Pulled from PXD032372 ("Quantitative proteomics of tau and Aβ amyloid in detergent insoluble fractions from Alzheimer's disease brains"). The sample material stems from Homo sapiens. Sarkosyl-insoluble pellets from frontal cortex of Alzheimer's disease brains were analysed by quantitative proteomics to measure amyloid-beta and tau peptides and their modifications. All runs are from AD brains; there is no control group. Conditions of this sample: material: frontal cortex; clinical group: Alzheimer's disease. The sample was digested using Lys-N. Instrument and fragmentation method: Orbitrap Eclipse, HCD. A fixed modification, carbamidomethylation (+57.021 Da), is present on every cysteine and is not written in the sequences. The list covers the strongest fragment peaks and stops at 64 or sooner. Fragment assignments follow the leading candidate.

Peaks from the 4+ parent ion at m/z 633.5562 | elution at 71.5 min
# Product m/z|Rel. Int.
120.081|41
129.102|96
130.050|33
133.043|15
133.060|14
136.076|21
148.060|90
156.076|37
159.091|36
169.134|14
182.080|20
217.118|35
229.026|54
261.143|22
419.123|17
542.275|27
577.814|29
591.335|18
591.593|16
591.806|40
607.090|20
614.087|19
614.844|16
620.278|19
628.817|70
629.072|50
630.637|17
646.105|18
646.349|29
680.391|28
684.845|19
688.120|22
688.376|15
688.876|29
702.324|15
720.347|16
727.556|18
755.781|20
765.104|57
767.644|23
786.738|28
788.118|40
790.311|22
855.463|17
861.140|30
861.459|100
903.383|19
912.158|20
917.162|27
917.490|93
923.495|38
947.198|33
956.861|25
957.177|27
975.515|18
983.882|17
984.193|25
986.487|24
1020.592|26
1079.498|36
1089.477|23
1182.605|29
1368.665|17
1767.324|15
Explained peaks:
y1	148.060
y2	261.143
b8	986.487
b9(2+)	542.275
b10	1182.605
b10(2+)	591.806
b11(2+)	684.845
b18(2+)	1079.498
y1-H2O	130.050
y9-NH3	1089.477
internal CEE	419.123
F immonium	120.081
C(cam) immonium	133.043
W immonium	159.091
Interpretation: KFVIHCNSPVWGADKCEELLE
Assignment confidence: 90%
Mods: only the fixed ones | Molecular formula: C112H171N29O34S2 | Calculated mass: 2530.1985 Da | Cleavages seen: 7 of 20 | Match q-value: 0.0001 | Precursor neutral mass: 2530.196 Da